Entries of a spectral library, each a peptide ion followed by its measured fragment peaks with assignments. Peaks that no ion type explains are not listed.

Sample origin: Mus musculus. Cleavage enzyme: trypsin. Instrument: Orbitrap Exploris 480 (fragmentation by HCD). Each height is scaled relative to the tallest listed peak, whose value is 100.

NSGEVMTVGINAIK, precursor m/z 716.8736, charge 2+
[
1) [129.102,100] = y1-H2O
2) [130.086,19] = y1-NH3
3) [147.113,37] = y1
4) [174.087,37] = a2
5) [202.082,82] = b2
6) [259.104,28] = b3
7) [274.102,22] = internal SGE
8) [356.193,21] = internal GINA
9) [371.120,18] = b4-NH3
10) [388.146,49] = b4
11) [445.278,29] = y4
12) [615.384,50] = y6
13) [714.452,28] = y7
14) [815.498,53] = y8
15) [946.538,71] = y9
16) [1045.608,35] = y10
17) [1231.673,18] = y12
]
Match confidence: almost certain, 99%

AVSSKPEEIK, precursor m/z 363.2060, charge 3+
[
1) [129.102,100] = y1-H2O
2) [130.086,20] = y1-NH3
3) [143.118,59] = a2
4) [147.113,24] = y1
5) [171.113,9] = b2
6) [260.197,13] = y2
7) [356.145,26] = internal PEE
8) [371.229,5] = y3-H2O
9) [389.242,5] = y3
10) [406.727,4] = y7-H2O²⁺
11) [459.249,10] = y8²⁺
12) [469.230,10] = internal PEEI
13) [597.328,4] = y5-H2O
14) [615.334,46] = y5
15) [743.430,6] = y6
]
Match confidence: almost certain, 99%